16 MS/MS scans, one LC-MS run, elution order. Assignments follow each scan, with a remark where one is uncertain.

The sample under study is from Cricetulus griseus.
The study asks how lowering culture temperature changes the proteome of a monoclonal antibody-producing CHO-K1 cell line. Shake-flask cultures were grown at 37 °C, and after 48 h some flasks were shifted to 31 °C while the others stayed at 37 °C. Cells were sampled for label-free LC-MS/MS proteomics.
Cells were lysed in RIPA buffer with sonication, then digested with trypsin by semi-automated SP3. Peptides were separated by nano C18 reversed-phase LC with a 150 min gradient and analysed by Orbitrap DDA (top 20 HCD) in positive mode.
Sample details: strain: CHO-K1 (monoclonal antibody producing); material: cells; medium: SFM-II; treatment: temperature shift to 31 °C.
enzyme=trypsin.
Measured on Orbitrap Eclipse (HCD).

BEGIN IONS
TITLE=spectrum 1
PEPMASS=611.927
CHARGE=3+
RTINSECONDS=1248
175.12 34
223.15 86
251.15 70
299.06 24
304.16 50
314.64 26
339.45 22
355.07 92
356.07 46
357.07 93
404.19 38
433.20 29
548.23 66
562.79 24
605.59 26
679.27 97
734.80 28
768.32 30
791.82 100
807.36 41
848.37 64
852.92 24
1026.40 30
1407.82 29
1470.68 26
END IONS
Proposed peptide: HLNSSNDEEKMDEER picked at isotope +1 (99%)
Observed mass: 1832.759 Da (M+1 peak)
Peak identities: 175.12 y1; 223.15 a2; 251.15 b2; 304.16 y2; 404.19 y6(2+); 433.20 y3; 548.23 y4; 605.59 parent-H2O(3+); 679.27 y5; 734.80 y12(2+); 768.32 b7; 791.82 y13(2+); 807.36 y6; 848.37 y14(2+); 1026.40 b9

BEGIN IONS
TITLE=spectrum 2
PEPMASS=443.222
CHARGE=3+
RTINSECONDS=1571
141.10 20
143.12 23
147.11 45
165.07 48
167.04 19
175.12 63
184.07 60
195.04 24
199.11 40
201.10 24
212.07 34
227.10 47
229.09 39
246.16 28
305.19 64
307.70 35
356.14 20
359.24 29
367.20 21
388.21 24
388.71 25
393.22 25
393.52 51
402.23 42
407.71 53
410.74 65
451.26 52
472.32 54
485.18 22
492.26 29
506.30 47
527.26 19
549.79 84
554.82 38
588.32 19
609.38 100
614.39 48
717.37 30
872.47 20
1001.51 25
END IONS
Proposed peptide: NNPEEEPELKK picked at isotope +1 (99%)
Observed mass: 1326.644 Da (M+1 peak)
Peak identities: 147.11 y1; 201.10 a2; 212.07 b2-NH3; 229.09 b2; 307.70 y5(2+); 356.14 internal PEE; 485.18 internal PEEE; 492.26 y8-H2O(2+); 549.79 y9(2+); 614.39 y5; 872.47 y7; 1001.51 y8

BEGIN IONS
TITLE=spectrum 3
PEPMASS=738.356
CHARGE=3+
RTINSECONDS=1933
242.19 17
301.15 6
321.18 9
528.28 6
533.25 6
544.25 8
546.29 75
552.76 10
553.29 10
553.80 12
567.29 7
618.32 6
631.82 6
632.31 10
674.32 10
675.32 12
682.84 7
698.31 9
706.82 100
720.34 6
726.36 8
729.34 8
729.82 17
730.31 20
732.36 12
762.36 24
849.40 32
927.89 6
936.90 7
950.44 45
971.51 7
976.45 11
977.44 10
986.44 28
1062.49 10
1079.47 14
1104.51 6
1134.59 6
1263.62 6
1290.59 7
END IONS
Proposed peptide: LKVEKEEN[+0.9840]YETSSEPGASSK (95%)
Observed mass: 2212.046 Da
Peak identities: 242.19 b2; 321.18 y3; 528.28 y6-H2O; 546.29 y6; 632.31 b10(2+); 674.32 b11-NH3(2+); 675.32 y7; 682.84 b11(2+); 726.36 b12(2+); 732.36 parent-H2O(3+); 762.36 y8; 849.40 y9; 927.89 y17-H2O(2+); 936.90 y17(2+); 950.44 y10; 971.51 b8; 977.44 y18-H2O(2+); 986.44 y18(2+); 1079.47 y11; 1263.62 b10

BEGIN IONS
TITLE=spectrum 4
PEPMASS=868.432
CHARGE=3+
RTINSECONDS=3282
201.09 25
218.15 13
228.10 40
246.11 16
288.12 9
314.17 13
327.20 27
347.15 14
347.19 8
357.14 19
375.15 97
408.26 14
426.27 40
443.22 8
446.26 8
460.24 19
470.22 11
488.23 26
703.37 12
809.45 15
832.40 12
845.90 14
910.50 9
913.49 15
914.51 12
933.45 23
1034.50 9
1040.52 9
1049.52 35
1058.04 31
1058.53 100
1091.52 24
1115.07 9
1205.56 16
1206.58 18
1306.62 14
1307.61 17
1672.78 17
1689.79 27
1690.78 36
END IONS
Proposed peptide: SSAEIPTKVPSAQ[+0.9840]TNGTTEEQVEAK (55%); alternatively SSAEIPTKVPSAQTNGTTEEQVEAK picked at isotope +1 (20%); alternatively SSAEIPTKVPSAQTN[+0.9840]GTTEEQVEAK (5%)
Observed mass: 2602.274 Da
Peak identities, assuming the first: 201.09 internal AE; 218.15 y2; 228.10 b3-H2O; 246.11 b3; 288.12 internal SAE; 314.17 internal AEI; 327.20 internal PTK; 347.19 y3; 357.14 b4-H2O; 375.15 b4; 426.27 internal PTKV; 446.26 y4; 460.24 a5; 470.22 b5-H2O; 488.23 b5; 703.37 y6; 832.40 y7; 845.90 y16(2+); 913.49 b9; 933.45 y8; 1034.50 y9; 1049.52 y20-H2O(2+); 1058.53 y20(2+); 1091.52 y10; 1115.07 y21(2+); 1205.56 y11; 1206.58 y23-NH3(2+); 1306.62 y12; 1307.61 y12+i; 1672.78 y16-H2O; 1690.78 y16

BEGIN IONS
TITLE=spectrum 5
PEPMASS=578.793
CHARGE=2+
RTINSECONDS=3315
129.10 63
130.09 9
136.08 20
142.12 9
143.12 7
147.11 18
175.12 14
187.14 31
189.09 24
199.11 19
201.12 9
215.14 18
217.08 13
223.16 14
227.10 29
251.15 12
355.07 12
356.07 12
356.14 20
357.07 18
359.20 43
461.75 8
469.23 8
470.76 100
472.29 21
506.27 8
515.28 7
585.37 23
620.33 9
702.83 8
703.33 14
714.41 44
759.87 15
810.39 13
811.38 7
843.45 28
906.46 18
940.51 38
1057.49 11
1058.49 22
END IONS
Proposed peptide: SEPEEIIPSR (99%)
Observed mass: 1155.571 Da | Cleavage: one end was not made by the enzyme
Peak identities: 175.12 y1; 189.09 a2; 199.11 internal EP-CO; 217.08 b2; 227.10 internal EP; 356.14 internal EPE; 359.20 y3; 461.75 y8-H2O(2+); 469.23 internal PEEI; 470.76 y8(2+); 472.29 y4; 585.37 y5; 714.41 y6; 843.45 y7; 940.51 y8

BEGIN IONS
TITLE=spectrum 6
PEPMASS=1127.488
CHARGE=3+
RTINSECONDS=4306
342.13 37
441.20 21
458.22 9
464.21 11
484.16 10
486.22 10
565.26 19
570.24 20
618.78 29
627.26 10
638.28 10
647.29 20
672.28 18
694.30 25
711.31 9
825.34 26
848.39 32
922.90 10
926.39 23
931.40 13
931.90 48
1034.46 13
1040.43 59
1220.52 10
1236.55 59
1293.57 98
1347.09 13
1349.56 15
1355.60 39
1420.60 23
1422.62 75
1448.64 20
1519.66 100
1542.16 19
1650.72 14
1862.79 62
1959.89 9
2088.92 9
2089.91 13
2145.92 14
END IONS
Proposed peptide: AVEGEGEPAAEHNEVPDEVEGP[+15.9949]VN[-17.0265]TMETSSDR (35%)
Observed mass: 3379.442 Da
Peak identities: 342.13 internal PDE; 441.20 internal EVPD; 458.22 a5; 464.21 y4; 486.22 b5; 565.26 y5; 570.24 internal PDEVE; 627.26 internal PDEVEG; 672.28 b7; 694.30 y6; 711.31 y13(2+); 825.34 y7; 926.39 y8; 931.40 y17(2+); 1420.60 b14; 1519.66 b15; 1959.89 b19; 2088.92 b20; 2089.91 y19; 2145.92 b21

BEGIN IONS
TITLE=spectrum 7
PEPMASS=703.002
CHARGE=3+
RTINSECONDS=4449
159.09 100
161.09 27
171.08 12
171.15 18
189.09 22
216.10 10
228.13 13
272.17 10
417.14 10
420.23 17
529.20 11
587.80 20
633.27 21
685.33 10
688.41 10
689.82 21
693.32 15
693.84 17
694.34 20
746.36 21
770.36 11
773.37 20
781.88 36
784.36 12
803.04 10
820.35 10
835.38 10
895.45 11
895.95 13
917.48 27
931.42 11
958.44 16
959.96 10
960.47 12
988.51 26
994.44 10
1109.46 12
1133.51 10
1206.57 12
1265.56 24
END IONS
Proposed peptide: TSENLALIGVDHSLQHDGSN (90%)
Observed mass: 2105.984 Da | Cleavage: one end was not made by the enzyme
Peak identities: 161.09 a2; 171.08 b2-H2O; 189.09 b2; 529.20 y5; 633.27 y12(2+); 689.82 y13(2+); 746.36 y14(2+); 773.37 y15-NH3(2+); 781.88 y15(2+); 895.45 y17(2+); 895.95 y17(2+)+i; 959.96 y18(2+); 960.47 y18(2+)+i; 994.44 y9; 1109.46 y10; 1265.56 y12

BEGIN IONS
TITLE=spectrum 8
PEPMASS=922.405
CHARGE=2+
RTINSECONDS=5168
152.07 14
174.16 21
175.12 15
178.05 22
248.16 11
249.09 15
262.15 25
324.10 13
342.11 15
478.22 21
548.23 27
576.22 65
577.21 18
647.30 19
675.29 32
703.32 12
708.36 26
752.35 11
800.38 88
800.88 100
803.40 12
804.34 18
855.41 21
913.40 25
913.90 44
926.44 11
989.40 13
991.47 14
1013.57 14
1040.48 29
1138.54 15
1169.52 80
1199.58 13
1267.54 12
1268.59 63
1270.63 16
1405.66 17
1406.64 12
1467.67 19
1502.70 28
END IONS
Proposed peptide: C[+39.9949]TPPHVENAFMVSESR (75%)
Observed mass: 1842.795 Da
Peak identities: 175.12 y1; 262.15 y2; 324.10 b3-H2O; 342.11 b3; 478.22 y4; 548.23 a5; 576.22 b5; 647.30 a6; 675.29 b6; 703.32 y12(2+); 800.38 y14(2+); 800.88 y14(2+)+i; 804.34 b7; 855.41 y7; 913.40 parent-H2O(2+); 913.90 parent-NH3(2+); 926.44 y8; 989.40 b9; 1040.48 y9; 1169.52 y10; 1267.54 b11; 1268.59 y11; 1405.66 y12; 1502.70 y13

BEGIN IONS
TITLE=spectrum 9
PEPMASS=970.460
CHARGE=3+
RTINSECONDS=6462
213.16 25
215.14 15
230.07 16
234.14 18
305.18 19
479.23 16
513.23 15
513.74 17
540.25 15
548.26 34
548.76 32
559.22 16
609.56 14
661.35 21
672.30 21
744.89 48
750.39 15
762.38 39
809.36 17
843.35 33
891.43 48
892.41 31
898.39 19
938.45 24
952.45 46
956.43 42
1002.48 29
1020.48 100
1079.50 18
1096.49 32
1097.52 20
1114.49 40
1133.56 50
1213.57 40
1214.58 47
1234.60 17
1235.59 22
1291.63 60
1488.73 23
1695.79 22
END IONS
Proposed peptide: EHEYLGNLSAVSSTEGTIEETLNEASK picked at isotope +1 (99%)
Observed mass: 2908.358 Da (M+1 peak)
Peak identities: 234.14 y2; 305.18 y3; 513.23 b9-H2O(2+); 548.26 y5; 548.76 b10-H2O(2+); 559.22 b4; 661.35 y6; 672.30 b5; 762.38 y7; 809.36 b15(2+); 843.35 b7; 891.43 y8; 938.45 b8-H2O; 956.43 b8; 1002.48 y9-H2O; 1020.48 y9; 1096.49 b10-H2O; 1114.49 b10; 1133.56 y10; 1213.57 b11; 1214.58 b11+i; 1234.60 y11; 1291.63 y12; 1695.79 y16

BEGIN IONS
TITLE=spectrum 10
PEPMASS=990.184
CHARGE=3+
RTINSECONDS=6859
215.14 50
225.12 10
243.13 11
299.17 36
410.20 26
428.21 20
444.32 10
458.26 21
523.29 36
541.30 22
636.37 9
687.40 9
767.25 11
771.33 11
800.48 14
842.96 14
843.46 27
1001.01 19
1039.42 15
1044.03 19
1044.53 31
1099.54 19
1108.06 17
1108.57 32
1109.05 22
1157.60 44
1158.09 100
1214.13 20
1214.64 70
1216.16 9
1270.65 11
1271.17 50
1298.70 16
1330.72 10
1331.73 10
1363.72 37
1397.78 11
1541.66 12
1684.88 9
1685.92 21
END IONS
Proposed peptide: EIGQLIVQSAEDPEKSESQ[+0.9840]VIQDIALK (80%)
Observed mass: 2967.530 Da
Peak identities: 215.14 a2; 225.12 b2-H2O; 243.13 b2; 410.20 b4-H2O; 428.21 b4; 444.32 y4; 523.29 b5-H2O; 541.30 b5; 636.37 b6-H2O; 687.40 y6; 800.48 y7; 843.46 y15(2+); 1001.01 y18(2+); 1044.53 y19(2+); 1099.54 y20-H2O(2+); 1108.57 y20(2+); 1158.09 y21(2+); 1214.64 y22(2+); 1271.17 y23(2+); 1331.73 y12; 1363.72 y25(2+); 1685.92 y15

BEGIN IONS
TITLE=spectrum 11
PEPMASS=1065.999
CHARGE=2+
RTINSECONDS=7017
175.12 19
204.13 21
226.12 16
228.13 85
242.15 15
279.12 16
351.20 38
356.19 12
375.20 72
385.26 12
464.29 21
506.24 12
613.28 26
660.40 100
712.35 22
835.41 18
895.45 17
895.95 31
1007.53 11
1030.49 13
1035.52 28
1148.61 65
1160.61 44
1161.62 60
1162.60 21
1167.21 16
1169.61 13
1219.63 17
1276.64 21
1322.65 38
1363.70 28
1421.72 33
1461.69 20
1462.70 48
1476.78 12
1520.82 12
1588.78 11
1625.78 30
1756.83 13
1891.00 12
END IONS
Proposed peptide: VQFMYGEDPSNAMPVIFGK picked at isotope +1 (70%)
Observed mass: 2129.983 Da (M+1 peak)
Peak identities: 204.13 y2; 228.13 b2; 351.20 y3; 375.20 b3; 464.29 y4; 506.24 b4; 660.40 y6; 1160.61 y11; 1161.62 y11+i; 1461.69 y14; 1462.70 y14+i

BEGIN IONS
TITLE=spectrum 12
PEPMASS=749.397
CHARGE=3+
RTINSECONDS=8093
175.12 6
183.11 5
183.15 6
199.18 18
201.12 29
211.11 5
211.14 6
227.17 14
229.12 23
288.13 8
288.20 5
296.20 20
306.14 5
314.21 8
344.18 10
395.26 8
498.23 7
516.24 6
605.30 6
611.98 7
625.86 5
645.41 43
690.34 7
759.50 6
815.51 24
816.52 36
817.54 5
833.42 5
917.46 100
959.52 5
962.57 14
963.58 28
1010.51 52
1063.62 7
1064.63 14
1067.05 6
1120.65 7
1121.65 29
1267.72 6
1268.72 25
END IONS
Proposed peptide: ILSVPAVDDEILGLVSETTPR with a sodium ion in place of a proton (+21.982 Da) (unlocalised) (40%)
Observed mass: 2245.169 Da
Peak identities: 175.12 y1; 199.18 a2; 227.17 b2; 296.20 b3-H2O; 314.21 b3; 395.26 b4-H2O; 690.34 y6; 833.42 y15(2+); 917.46 y17(2+); 959.52 y9; 1010.51 y19(2+); 1067.05 y20(2+)

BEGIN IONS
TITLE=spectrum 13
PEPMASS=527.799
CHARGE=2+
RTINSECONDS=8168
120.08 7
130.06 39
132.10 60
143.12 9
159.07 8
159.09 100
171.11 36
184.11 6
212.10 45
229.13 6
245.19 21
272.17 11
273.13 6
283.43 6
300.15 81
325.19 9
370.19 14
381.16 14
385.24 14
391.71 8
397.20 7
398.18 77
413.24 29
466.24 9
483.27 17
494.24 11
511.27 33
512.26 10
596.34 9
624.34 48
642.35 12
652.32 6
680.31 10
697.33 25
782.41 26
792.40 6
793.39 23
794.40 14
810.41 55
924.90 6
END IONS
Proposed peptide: LGELPNWIL (99%)
Observed mass: 1053.583 Da | Cleavage: one end was not made by the enzyme
Peak identities: 132.10 y1; 143.12 a2; 159.09 W immonium; 171.11 b2; 184.11 internal PN-CO; 212.10 internal PN; 245.19 y2; 300.15 b3; 325.19 internal LPN; 385.24 a4; 398.18 internal PNW; 413.24 b4; 511.27 internal LPNW; 596.34 a6; 624.34 b6; 642.35 y5; 792.40 b7-H2O; 793.39 b7-NH3; 810.41 b7

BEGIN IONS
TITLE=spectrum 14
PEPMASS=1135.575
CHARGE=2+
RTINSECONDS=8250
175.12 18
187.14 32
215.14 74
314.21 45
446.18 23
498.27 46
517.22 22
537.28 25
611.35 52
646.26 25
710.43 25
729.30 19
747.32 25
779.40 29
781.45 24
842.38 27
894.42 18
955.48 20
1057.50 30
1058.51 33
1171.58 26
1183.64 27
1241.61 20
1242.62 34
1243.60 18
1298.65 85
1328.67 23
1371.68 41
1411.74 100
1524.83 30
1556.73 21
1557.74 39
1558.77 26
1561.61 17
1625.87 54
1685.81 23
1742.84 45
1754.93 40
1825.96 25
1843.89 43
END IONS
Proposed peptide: TLVLTGQWEALYDEISQFR picked at isotope +1 (98%)
Observed mass: 2269.135 Da (M+1 peak)
Peak identities: 175.12 y1; 187.14 a2; 215.14 b2; 314.21 b3; 537.28 y4; 779.40 y6; 894.42 y7; 1057.50 y8; 1058.51 y8+i; 1241.61 y10; 1242.62 y10+i; 1556.73 y12; 1557.74 y12+i

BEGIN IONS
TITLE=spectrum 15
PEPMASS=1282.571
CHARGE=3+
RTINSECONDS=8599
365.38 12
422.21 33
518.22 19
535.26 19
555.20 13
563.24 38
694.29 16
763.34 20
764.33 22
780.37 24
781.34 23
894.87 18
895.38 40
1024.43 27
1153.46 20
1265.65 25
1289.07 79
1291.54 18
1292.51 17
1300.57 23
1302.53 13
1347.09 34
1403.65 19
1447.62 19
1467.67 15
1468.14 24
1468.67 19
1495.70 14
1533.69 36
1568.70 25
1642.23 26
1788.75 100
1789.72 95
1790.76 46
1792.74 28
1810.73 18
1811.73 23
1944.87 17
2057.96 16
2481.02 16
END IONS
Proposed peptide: GYDNLFAMEIDPSLGVAELPDEFFEEDNMLSMGK, carrying a sodium ion in place of a proton (+21.982 Da) at an undetermined site (40%)
Observed mass: 3844.691 Da
Peak identities: 422.21 y4; 563.24 b5; 763.34 b7-H2O; 764.33 b7-NH3; 780.37 y7; 781.34 b7; 894.87 y15(2+); 895.38 b8-NH3; 1024.43 y9; 1289.07 y23(2+); 1300.57 y11; 1447.62 y12; 1467.67 y26(2+); 1568.70 y28(2+); 1642.23 y29(2+); 1788.75 y15; 1944.87 b18; 2057.96 b19

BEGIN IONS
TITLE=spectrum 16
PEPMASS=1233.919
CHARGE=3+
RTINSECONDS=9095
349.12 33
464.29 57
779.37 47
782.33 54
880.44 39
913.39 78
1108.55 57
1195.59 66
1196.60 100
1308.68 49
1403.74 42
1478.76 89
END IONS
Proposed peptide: TFQEEFMPVETFSEFLDAAGLLSEVTDAEGFLK picked at isotope +2 (90%)
Observed mass: 3698.735 Da (M+2 peak)
Peak identities: 464.29 y4; 782.33 b6; 880.44 y8; 913.39 b7; 1108.55 y10; 1195.59 y11; 1196.60 y11+i; 1308.68 y12; 1403.74 y13-H2O; 1478.76 y14